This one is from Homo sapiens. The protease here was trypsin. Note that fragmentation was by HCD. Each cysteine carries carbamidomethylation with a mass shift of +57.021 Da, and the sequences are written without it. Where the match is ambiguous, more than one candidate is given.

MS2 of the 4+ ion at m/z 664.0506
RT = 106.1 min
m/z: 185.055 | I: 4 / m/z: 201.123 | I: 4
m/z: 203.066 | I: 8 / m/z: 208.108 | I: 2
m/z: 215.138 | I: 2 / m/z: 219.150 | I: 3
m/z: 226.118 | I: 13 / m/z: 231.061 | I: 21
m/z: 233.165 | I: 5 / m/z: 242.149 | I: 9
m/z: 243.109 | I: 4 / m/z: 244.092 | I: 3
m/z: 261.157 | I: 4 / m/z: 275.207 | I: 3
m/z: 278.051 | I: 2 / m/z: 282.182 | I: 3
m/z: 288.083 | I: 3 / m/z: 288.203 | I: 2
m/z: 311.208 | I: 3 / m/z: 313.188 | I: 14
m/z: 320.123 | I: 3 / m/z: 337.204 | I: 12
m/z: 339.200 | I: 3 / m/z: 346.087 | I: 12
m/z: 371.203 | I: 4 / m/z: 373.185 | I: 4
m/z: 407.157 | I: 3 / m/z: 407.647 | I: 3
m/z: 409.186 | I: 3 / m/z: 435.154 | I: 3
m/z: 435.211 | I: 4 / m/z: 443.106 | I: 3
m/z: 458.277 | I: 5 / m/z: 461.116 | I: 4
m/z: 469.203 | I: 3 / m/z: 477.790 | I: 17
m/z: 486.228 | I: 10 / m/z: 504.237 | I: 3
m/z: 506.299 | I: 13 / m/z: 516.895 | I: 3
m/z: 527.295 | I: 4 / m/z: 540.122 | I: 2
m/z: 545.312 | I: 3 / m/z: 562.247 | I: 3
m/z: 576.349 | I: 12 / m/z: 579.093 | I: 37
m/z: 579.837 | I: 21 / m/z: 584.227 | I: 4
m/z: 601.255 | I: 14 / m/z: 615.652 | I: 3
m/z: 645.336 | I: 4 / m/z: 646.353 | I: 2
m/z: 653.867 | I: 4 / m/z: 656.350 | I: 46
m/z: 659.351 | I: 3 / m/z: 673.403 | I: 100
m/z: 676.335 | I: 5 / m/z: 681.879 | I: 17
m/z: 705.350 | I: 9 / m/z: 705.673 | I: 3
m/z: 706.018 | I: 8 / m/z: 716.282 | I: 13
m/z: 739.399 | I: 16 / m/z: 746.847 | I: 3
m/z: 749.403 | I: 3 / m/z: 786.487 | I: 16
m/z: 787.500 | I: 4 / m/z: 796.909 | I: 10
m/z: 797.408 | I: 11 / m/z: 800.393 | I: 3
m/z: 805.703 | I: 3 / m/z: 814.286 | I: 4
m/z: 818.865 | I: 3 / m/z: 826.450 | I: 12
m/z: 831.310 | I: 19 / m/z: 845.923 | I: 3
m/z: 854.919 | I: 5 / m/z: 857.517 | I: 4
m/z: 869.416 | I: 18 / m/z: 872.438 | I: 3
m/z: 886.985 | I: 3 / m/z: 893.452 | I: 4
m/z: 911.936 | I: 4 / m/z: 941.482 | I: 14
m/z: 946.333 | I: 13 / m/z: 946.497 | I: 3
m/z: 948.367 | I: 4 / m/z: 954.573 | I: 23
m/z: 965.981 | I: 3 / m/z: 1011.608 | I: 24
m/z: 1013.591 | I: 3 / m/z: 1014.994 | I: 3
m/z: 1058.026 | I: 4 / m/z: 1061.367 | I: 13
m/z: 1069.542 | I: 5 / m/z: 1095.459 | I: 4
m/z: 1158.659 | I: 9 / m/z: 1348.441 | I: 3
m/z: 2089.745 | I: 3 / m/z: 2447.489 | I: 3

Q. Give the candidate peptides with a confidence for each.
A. KNQDDDDDDDDGFFGPALPPGFKK
Estimated confidence: 99%
Lower-ranked matches: none close

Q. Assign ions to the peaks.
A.
  203.066 int. DD-CO
  226.118 b2-NH3
  231.061 int. DD
  243.109 int. NQ
  244.092 int. QD
  275.207 y2
  282.182 int. PAL
  288.083 int. DDG
  320.123 int. DGF
  337.204 y6 2+
  339.200 int. GPAL
  346.087 int. DDD
  371.203 b3
  373.185 int. FGPA
  407.157 b7-H2O 2+
  407.647 b7-NH3 2+
  409.186 int. GFFG
  461.116 int. DDDD
  469.203 b4-NH3
  477.790 y9 2+
  486.228 b4
  506.299 y10 2+
  527.295 int. PPGFK
  576.349 y5
  579.837 y11 2+
  584.227 b5-NH3
  601.255 b5
  673.403 y6
  681.879 y13 2+
  716.282 b6
  739.399 y14 2+
  786.487 y7
  796.909 y15 2+
  797.408 y15 2+ 13C
  814.286 b7-NH3
  831.310 b7
  857.517 y8
  911.936 y17 2+
  946.333 b8
  954.573 y9
  1011.608 y10
  1061.367 b9
  1158.659 y11
  1348.441 b12